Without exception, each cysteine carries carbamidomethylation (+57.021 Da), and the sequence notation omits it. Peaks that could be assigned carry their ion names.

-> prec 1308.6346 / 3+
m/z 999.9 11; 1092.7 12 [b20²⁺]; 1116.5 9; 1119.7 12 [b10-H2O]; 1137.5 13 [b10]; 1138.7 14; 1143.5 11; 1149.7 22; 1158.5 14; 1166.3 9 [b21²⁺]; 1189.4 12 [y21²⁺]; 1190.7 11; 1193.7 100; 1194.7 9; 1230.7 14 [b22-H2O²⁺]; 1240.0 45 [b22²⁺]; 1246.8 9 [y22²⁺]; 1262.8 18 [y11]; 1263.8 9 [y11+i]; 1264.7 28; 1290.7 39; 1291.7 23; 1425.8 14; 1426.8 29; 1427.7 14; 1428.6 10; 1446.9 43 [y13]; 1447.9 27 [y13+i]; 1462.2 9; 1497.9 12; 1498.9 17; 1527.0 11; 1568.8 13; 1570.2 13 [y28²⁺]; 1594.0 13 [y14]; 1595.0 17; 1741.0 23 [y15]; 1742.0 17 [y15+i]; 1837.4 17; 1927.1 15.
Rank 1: SQDVNELSK(+8.01)QPTPDK(+8.01)AEDNAFFPSPYSLSQYTAPK(+8.01) [90%]
Calculated monoisotopic mass: 3922.8963 Da | Precursor error: -3.7 ppm | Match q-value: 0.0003 | Taxon: Staphylococcus aureus

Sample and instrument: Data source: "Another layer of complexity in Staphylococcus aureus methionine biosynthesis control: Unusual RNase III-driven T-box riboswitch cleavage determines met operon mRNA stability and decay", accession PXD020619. The sample under study is from Staphylococcus aureus subsp. aureus str. Newman. The proteins were cleaved with trypsin. Note that fragmentation was by CID. Expect fragment mass errors of up to 0.5 m/z.